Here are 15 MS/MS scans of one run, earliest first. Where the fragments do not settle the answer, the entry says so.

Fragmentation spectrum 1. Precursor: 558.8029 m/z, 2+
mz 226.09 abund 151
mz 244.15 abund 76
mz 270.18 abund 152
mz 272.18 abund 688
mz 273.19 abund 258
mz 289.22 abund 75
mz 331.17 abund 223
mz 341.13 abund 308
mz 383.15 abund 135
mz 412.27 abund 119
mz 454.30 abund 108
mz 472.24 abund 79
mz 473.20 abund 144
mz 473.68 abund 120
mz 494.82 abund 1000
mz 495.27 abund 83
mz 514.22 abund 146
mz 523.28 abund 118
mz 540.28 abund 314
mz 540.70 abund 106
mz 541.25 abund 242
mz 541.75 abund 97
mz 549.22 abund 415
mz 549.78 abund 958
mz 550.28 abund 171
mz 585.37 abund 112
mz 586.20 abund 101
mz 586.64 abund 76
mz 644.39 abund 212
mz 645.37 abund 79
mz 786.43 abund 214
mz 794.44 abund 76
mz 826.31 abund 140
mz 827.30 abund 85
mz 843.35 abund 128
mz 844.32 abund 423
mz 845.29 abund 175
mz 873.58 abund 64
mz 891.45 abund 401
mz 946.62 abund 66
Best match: KPPGPPPDSPK
Match confidence: firm
Modified residues: none
Residues whose order the peaks leave open: G4-P6, P7-D8, P10-K11
Peak assignments:
226.09 → b2
244.15 → y2
272.18 → y5²⁺
331.17 → y3
494.82 → y10²⁺
549.78 → p-H2O²⁺
786.43 → b8
794.44 → y8
891.45 → y9

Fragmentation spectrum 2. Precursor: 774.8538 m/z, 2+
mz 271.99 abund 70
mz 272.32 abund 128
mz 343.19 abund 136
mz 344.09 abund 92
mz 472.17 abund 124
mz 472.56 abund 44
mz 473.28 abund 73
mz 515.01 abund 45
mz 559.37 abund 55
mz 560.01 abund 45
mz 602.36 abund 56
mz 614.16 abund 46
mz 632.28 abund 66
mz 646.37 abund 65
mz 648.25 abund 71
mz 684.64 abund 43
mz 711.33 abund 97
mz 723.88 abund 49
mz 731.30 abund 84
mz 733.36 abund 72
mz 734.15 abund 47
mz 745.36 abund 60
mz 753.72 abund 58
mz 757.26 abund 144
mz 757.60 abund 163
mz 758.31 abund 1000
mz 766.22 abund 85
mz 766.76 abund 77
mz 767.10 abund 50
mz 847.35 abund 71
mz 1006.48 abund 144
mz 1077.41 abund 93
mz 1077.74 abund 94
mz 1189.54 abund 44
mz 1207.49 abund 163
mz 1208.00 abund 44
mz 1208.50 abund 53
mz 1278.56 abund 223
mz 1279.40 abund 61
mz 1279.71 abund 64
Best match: AAQAMASANSSSEAPR
Match confidence: firm
Modified residues: none
Residues whose order the peaks leave open: A1-Q3, M5-A8, P15-R16
Peak assignments:
272.32 → y2
343.19 → y3
472.17 → y4
559.37 → y5
614.16 → b7-NH3
646.37 → y6
733.36 → y7
847.35 → y8
1077.74 → b12
1207.49 → y12
1278.56 → y13
1279.40 → y13+i

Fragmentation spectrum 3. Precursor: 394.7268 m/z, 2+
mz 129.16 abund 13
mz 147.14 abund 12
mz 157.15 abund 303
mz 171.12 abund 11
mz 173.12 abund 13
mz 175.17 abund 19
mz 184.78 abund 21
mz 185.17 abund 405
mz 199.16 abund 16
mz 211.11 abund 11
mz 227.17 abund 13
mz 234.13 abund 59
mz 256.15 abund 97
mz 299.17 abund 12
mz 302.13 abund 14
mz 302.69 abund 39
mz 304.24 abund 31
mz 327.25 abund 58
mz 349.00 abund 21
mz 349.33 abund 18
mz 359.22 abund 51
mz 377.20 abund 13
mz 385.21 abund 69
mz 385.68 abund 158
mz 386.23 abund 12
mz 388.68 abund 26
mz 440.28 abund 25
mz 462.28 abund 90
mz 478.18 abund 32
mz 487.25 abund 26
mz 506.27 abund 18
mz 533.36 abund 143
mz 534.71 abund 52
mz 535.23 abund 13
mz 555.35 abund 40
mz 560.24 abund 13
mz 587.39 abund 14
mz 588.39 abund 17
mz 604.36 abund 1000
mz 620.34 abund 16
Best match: ALAALDSK
Match confidence: firm
Modified residues: none
Residues whose order the peaks leave open: S7-K8
Peak assignments:
157.15 → a2
185.17 → b2
234.13 → y2
256.15 → b3
302.69 → y6²⁺
327.25 → b4
359.22 → y7²⁺
385.68 → p-H2O²⁺
440.28 → b5
462.28 → y4
533.36 → y5
555.35 → b6
604.36 → y6

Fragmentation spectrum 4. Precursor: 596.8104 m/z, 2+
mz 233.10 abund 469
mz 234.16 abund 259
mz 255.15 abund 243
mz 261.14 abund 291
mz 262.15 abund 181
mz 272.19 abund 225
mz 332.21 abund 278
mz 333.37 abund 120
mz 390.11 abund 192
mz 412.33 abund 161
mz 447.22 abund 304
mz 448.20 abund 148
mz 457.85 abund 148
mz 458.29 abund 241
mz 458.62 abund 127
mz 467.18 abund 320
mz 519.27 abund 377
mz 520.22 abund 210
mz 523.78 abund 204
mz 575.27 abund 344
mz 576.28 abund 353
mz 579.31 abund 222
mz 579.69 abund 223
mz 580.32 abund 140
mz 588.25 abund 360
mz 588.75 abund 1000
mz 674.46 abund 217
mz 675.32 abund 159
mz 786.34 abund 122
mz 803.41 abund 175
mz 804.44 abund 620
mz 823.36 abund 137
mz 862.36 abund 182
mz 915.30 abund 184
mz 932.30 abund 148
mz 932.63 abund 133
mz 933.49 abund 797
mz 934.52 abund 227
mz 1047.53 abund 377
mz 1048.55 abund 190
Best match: FLEEVKDNAK
Match confidence: firm
Modified residues: none
Residues whose order the peaks leave open: F1-L2, N8-K10
Peak assignments:
233.10 → a2
261.14 → b2
332.21 → y3
390.11 → b3
447.22 → y4
457.85 → y8-H2O²⁺
467.18 → y8²⁺
519.27 → b4
523.78 → b9²⁺ or y9²⁺
575.27 → y5
588.75 → p-NH3²⁺
674.46 → y6
803.41 → y7

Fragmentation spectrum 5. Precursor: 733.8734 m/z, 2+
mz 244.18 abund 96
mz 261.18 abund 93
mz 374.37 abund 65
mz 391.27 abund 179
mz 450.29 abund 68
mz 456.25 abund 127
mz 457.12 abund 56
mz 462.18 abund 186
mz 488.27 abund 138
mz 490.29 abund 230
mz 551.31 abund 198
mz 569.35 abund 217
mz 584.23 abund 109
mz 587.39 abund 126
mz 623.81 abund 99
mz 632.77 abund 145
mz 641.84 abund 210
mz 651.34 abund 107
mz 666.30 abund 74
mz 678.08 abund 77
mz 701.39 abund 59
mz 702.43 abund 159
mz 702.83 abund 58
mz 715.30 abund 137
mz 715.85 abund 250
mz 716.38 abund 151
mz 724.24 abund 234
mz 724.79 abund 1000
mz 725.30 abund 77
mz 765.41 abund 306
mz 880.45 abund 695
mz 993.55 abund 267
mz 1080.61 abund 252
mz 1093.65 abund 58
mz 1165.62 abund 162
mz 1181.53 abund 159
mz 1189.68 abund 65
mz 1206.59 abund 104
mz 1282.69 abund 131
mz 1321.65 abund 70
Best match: LATTSIDGGYNLNK
Match confidence: firm
Modified residues: none
Residues whose order the peaks leave open: L1-A2, N13-K14
Peak assignments:
244.18 → y2-NH3
261.18 → y2
374.37 → y3
456.25 → b5-H2O
488.27 → y4
569.35 → b6-H2O
587.39 → b6
641.84 → y12²⁺
651.34 → y5
702.43 → b7
724.79 → p-H2O²⁺
765.41 → y7
880.45 → y8
993.55 → y9
1080.61 → y10
1093.65 → b11
1181.53 → y11
1189.68 → b12-NH3
1206.59 → b12
1282.69 → y12

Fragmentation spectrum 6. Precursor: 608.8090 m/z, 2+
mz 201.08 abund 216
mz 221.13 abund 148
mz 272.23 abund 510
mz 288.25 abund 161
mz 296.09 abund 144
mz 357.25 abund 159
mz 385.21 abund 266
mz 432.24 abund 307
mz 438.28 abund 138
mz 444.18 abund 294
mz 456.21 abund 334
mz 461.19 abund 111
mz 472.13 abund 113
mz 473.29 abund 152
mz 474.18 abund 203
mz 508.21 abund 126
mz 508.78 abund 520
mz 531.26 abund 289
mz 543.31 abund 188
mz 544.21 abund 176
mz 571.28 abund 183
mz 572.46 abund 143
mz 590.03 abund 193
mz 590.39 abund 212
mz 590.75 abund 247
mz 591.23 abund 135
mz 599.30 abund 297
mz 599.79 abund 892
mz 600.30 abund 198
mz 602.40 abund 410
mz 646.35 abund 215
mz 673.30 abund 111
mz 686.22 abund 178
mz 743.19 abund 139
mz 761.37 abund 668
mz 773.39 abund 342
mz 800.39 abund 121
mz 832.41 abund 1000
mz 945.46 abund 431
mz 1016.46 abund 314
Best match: SLALADDGGELR
Match confidence: firm
Modified residues: none
Residues whose order the peaks leave open: S1-L2, L11-R12
Peak assignments:
201.08 → b2
272.23 → b3
288.25 → y2
357.25 → a4
385.21 → b4
438.28 → b5-H2O
456.21 → b5
473.29 → y9²⁺
474.18 → y4
508.78 → y10²⁺
531.26 → y5
543.31 → a6
571.28 → b6
599.79 → p-H2O²⁺
646.35 → y6
686.22 → b7
761.37 → y7
800.39 → b9
832.41 → y8
945.46 → y9
1016.46 → y10

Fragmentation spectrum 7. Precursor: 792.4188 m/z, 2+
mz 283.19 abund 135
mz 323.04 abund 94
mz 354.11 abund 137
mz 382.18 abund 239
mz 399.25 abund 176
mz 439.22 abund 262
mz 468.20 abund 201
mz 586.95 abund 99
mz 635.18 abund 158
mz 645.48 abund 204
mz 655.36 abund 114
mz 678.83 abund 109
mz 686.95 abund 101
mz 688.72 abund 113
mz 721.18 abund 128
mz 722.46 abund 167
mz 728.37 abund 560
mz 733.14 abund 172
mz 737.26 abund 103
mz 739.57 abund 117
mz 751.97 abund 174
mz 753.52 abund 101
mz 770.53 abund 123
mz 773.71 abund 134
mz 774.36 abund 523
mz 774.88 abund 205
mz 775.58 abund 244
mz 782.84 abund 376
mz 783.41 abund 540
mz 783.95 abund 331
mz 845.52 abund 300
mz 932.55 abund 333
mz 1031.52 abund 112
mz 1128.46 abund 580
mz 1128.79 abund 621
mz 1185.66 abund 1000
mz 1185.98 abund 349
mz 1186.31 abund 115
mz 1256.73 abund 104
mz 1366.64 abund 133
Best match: AAANAGPVSEAAATAIAK
Match confidence: firm
Modified residues: none
Residues whose order the peaks leave open: A1-N4, E10-A11, A12-I16, A17-K18
Peak assignments:
382.18 → b5-NH3
399.25 → b5
439.22 → b6-NH3
645.48 → y7
722.46 → b9-NH3
783.41 → p-H2O²⁺
845.52 → y9
932.55 → y10
1031.52 → y11
1128.79 → y12
1185.66 → y13
1256.73 → y14
1366.64 → b16

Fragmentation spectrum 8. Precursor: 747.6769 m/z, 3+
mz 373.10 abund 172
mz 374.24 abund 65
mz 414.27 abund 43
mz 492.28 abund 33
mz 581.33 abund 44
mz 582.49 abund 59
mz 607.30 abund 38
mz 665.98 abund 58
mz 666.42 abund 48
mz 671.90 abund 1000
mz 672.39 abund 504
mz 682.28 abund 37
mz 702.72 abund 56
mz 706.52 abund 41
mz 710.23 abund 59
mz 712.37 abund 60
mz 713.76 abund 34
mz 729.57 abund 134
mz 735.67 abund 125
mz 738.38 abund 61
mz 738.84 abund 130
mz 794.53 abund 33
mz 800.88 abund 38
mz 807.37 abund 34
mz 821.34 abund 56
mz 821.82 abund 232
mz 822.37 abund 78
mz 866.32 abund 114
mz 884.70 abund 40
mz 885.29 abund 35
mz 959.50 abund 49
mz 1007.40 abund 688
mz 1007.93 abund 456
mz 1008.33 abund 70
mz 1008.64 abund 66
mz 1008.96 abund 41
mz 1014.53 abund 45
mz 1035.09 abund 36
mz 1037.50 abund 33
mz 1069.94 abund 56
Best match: INPGQMSNEDQTKFDTLM(ox)R
Match confidence: tentative
Other possibilities: INPGQM(ox)SNEDQTKFDTLMR, speculative
Peak assignments under the best match:
492.28 → b5-H2O
671.90 → y17³⁺
800.88 → y13²⁺
866.32 → y14²⁺
1007.40 → y17²⁺

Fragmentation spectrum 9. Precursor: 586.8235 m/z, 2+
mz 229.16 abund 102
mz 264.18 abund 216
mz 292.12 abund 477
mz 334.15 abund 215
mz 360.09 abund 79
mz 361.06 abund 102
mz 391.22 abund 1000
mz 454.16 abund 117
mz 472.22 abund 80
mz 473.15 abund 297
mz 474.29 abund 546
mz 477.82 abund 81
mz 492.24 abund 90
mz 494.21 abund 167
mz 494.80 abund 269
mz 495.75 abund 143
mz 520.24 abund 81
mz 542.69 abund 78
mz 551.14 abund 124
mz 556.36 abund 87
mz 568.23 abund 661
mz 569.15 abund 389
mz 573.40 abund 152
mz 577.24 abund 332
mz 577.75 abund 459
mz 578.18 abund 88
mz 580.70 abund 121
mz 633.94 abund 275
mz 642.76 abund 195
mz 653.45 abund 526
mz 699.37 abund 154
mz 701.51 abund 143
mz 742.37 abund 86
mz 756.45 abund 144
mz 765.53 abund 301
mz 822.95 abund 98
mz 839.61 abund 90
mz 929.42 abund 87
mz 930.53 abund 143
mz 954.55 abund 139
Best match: FADWPALKPK
Match confidence: firm
Modified residues: none
Residues whose order the peaks leave open: F1-A2, A6-K8, P9-K10
Peak assignments:
334.15 → b3
477.82 → y8²⁺
492.24 → a4
520.24 → b4
556.36 → y5
577.75 → p-H2O²⁺
653.45 → y6
839.61 → y7
929.42 → b8
954.55 → y8

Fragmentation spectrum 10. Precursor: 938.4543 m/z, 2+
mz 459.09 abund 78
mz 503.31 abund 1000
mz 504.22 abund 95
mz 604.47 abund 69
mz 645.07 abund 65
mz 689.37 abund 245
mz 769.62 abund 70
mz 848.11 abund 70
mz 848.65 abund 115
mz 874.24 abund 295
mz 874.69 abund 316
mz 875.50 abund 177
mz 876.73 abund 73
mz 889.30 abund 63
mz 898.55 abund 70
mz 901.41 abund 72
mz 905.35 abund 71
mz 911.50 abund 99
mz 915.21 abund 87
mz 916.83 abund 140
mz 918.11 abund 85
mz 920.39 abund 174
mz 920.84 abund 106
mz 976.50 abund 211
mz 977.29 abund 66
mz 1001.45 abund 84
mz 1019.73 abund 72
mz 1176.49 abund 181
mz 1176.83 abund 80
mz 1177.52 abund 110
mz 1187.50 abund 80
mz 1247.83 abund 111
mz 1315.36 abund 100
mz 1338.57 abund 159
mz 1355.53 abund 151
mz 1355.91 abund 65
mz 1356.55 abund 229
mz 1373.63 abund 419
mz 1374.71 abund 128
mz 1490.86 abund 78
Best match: GSAVANEASLTGESVPQMK
Match confidence: good
Modified residues: none
Residues whose order the peaks leave open: G1-A5, N6-E7, S9-L10, G12-E13, S14-V15, P16-K19
Peak assignments:
503.31 → y4
504.22 → y4+i
689.37 → y6
875.50 → y8
976.50 → y9
1001.45 → b11
1176.49 → y11
1187.50 → b13
1247.83 → y12
1373.63 → b15
1374.71 → b15+i
1490.86 → y14

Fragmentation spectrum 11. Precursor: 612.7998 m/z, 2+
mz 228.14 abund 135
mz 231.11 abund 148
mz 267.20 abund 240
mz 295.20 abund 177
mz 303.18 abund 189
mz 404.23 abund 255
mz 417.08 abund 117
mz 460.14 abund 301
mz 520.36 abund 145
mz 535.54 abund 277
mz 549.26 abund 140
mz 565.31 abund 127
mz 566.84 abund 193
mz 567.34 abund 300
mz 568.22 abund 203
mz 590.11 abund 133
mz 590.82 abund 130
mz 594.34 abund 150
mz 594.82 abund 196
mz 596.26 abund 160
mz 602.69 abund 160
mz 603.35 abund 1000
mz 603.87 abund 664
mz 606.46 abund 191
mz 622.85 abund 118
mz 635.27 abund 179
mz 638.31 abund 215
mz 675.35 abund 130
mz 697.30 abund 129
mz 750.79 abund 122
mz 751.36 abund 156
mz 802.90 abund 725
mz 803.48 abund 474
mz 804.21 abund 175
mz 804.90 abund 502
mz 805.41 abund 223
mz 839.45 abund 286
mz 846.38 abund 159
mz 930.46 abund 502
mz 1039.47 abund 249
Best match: FFDGENLVGAR
Match confidence: good
Modified residues: none
Residues whose order the peaks leave open: D3-E5, N6-V8, G9-R11
Peak assignments:
228.14 → y2-H2O
267.20 → a2
295.20 → b2
303.18 → y3
596.26 → b5
603.35 → p-H2O²⁺
805.41 → b7-H2O
930.46 → y9

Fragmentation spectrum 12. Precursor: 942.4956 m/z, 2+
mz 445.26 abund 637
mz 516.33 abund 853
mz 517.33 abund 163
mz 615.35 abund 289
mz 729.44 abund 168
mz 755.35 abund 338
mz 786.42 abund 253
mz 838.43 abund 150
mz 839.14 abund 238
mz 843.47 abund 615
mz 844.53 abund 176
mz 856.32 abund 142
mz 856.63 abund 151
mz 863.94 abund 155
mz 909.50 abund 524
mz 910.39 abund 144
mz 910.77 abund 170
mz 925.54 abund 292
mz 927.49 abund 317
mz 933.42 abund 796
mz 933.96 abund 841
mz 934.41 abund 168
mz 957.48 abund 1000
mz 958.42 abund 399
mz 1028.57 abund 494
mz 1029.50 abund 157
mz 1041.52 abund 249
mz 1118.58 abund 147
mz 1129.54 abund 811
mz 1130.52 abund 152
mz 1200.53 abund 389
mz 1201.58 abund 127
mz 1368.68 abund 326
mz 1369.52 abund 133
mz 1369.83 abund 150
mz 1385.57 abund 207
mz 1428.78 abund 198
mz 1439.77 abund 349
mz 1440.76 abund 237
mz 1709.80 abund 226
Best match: GSVIVDLATANGGNVAGNVR
Match confidence: firm
Modified residues: none
Residues whose order the peaks leave open: G1-V5, D6-L7, G17-V19
Peak assignments:
445.26 → y4
516.33 → y5
517.33 → y5+i
615.35 → y6
729.44 → y7
755.35 → b8
786.42 → y8
838.43 → b9-H2O
843.47 → y9
844.53 → y9+i
856.63 → b9
909.50 → b10-H2O
910.39 → b10-H2O+i
927.49 → b10
933.96 → p-H2O²⁺
957.48 → y10
958.42 → y10+i
1028.57 → y11
1029.50 → y11+i
1041.52 → b11
1129.54 → y12
1130.52 → y12+i
1200.53 → y13
1201.58 → y13+i
1368.68 → b15
1369.52 → b15+i
1428.78 → y15
1439.77 → b16
1440.76 → b16+i
1709.80 → b19

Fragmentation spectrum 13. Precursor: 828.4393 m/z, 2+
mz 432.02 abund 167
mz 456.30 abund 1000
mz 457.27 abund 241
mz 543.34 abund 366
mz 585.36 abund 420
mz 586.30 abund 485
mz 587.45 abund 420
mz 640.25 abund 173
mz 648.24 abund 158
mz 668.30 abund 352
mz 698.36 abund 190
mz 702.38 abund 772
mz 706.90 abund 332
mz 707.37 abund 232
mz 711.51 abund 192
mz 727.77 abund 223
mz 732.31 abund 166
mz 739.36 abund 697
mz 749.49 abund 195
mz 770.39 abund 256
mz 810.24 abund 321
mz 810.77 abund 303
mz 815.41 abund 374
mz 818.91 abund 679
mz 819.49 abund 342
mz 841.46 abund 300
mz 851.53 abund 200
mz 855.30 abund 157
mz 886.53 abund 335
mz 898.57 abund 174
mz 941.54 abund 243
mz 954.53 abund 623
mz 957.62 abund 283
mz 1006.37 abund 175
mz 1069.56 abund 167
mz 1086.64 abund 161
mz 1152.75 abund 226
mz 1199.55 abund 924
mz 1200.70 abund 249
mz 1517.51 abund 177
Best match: LAATAAEAAALDPALMR
Match confidence: good
Modified residues: none
Residues whose order the peaks leave open: L1-A8, P13-R17
Peak assignments:
702.38 → y6
770.39 → b9
815.41 → y7
819.49 → p-H2O²⁺
841.46 → b10
886.53 → y8
954.53 → b11
957.62 → y9
1069.56 → b12

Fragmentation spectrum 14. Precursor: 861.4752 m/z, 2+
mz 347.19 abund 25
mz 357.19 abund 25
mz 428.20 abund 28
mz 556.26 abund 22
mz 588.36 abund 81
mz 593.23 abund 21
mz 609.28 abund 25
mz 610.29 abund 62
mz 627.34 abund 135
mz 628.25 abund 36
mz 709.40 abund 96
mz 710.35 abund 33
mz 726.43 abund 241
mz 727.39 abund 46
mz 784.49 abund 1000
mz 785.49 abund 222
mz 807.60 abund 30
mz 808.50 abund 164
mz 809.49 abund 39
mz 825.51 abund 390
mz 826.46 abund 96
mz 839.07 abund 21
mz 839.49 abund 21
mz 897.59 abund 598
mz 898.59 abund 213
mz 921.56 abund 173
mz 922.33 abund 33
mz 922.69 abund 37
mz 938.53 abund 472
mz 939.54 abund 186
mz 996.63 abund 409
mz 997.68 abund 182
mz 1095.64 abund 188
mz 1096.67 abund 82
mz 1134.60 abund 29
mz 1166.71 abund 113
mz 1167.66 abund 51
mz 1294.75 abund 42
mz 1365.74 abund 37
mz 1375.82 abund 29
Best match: NLEAQAVVLPVQLGDR
Match confidence: firm
Modified residues: none
Residues whose order the peaks leave open: N1-E3, P10-V11, Q12-L13, G14-R16
Peak assignments:
347.19 → y3
357.19 → b3
428.20 → b4
556.26 → b5
588.36 → y5
609.28 → b6-H2O
610.29 → b6-NH3
627.34 → b6
628.25 → b6+i
709.40 → b7-NH3
710.35 → b7-NH3+i
726.43 → b7
727.39 → b7+i
784.49 → y7
785.49 → y7+i
807.60 → b8-H2O
808.50 → b8-NH3
809.49 → b8-NH3+i
825.51 → b8
826.46 → b8+i
897.59 → y8
898.59 → y8+i
921.56 → b9-NH3
938.53 → b9
939.54 → b9+i
996.63 → y9
997.68 → y9+i
1095.64 → y10
1096.67 → y10+i
1134.60 → b11
1166.71 → y11
1167.66 → y11+i
1294.75 → y12
1365.74 → y13
1375.82 → b13

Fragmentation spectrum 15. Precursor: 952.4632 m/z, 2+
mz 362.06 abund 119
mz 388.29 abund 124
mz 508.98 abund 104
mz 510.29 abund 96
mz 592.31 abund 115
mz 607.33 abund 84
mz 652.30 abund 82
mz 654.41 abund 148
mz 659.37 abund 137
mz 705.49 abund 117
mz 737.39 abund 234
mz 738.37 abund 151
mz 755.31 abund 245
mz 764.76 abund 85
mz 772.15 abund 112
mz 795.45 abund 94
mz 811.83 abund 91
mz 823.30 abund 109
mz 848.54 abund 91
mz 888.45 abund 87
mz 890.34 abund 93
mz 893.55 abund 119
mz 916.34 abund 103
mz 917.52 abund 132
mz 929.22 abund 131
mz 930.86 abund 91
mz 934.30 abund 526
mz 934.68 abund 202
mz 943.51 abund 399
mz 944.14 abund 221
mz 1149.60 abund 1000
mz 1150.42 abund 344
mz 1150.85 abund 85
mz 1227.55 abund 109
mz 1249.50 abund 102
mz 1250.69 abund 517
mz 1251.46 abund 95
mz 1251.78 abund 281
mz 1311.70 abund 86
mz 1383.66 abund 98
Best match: VFDYETPTYESAIAGIK
Match confidence: good
Modified residues: none
Residues whose order the peaks leave open: V1-D3, Y4-E5, P7-E10, S11-I13, A14-K17
Peak assignments:
362.06 → b3
388.29 → y4
659.37 → y7
737.39 → b6-H2O
755.31 → b6
772.15 → y14²⁺
943.51 → p-H2O²⁺
1149.60 → y11
1150.42 → y11+i
1227.55 → b10-H2O
1250.69 → y12

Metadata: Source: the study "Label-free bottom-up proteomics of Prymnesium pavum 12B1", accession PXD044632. Taxonomy: Prymnesium parvum. The sample: strain: 12B1; material: lyophilized cell pellet; extract: tryptic peptides (urea/SDS lysate). Enzyme used for proteolysis: trypsin. Fragmentation by CID; spectra measured on Orbitrap Fusion. Low-resolution MS/MS; allow 0.5 m/z on fragment masses.